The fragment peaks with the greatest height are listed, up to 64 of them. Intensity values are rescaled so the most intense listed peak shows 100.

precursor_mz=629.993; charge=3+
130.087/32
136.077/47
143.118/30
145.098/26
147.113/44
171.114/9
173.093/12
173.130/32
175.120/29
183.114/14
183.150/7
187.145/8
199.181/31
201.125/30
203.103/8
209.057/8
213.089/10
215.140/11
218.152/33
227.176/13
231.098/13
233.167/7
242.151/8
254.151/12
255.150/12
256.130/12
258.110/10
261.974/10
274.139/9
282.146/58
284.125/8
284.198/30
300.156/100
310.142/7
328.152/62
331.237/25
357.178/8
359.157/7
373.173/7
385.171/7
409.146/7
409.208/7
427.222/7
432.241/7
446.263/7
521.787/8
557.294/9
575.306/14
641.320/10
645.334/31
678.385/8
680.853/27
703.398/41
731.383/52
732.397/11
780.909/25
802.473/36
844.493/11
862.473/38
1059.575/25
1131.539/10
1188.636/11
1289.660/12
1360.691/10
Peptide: (+27.99)-EGIVTATEQEVKEDIAK, moderate
Observed mass: 1886.957 Da
Fragment annotation: 147.113 = y1 +K; 218.152 = y2 +A; 331.237 = y3 +I; 446.263 = y4 +D; 575.306 = y5 +E; 703.398 = y6 +K; 802.473 = y7 +V; 1059.575 = y9 +QE; 1289.660 = y11 +TE; 645.334 = y11++; 1360.691 = y12 +A; 680.853 = y12++; 731.383 = y13++ +T; 780.909 = y14++ +V; 328.152 = b3 +(+27.99)-EGI; 427.222 = b4 +V; 130.087 = y1-NH3; 201.125 = y2-NH3; 557.294 = y5-H2O; 310.142 = b3-H2O; 409.208 = b4-H2O; 300.156 = a3; 143.118 = internal GI-CO; 145.098 = internal TA-CO; 171.114 = internal GI; 173.093 = internal TA; 203.103 = internal TE-CO; 213.089 = internal TE-H2O; 231.098 = internal TE; 256.130 = internal TAT-H2O; 258.110 = internal EQ; 274.139 = internal TAT; 357.178 = internal QEV; 359.157 = internal TEQ; 373.173 = internal KED

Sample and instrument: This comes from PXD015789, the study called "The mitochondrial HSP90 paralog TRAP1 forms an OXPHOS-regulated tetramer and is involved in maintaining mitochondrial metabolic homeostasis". Derived from Homo sapiens. Recorded for this sample: strain: HEK293T; material: mitochondrial lysate pull-down; treatment: bait: TRAP1 wild type. The peptides result from digestion with trypsin. MS/MS on Q Exactive, fragmentation by HCD.